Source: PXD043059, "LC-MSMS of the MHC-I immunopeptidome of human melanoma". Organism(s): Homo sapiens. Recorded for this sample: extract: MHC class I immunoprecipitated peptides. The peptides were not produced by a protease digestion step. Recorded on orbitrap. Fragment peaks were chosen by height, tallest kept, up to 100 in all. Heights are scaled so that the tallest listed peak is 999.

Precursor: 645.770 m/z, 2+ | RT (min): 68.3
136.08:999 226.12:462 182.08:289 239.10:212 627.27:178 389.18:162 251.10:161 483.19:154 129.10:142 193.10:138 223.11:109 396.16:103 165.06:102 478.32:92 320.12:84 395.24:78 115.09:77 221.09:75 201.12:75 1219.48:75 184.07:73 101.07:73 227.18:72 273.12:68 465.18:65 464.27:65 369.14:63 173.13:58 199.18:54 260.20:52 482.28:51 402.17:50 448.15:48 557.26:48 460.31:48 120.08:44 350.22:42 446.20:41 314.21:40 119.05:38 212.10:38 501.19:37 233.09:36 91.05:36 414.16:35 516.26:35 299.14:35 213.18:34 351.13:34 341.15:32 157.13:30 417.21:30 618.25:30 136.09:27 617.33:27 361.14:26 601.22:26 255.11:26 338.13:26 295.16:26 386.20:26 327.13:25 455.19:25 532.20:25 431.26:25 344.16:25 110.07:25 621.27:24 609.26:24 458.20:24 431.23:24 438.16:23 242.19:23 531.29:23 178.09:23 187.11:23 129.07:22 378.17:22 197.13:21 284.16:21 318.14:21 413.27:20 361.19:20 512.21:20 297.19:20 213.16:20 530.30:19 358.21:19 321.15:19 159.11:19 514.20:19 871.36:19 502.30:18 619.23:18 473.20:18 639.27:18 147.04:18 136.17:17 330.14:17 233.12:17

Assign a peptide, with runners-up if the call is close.
YSYSYPQYGY
How sure: 99%

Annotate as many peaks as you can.
182.08,y(1)+
239.10,y(2)+
402.17,y(3)+
627.27,y(5)+
251.10,b(2)+
414.16,b(3)+
501.19,b(4)+
221.09,y(2)-H2O+
512.21,y(4)-H2O+
233.09,b(2)-H2O+
396.16,b(3)-H2O+
483.19,b(4)-H2O+
871.36,b(7)-H2O+
223.11,a(2)+
473.20,a(4)+
389.18,internal-YPQ
101.07,immonium Q
136.08,immonium Y

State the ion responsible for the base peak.
m/z 136.08 corresponds to immonium Y, i.e. the immonium ion of tyrosine.

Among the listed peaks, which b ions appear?
b2, b3 and b4.

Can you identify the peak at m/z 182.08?
The ion y(1)+ accounts for m/z 182.08: the last residue (Y), charge 1+.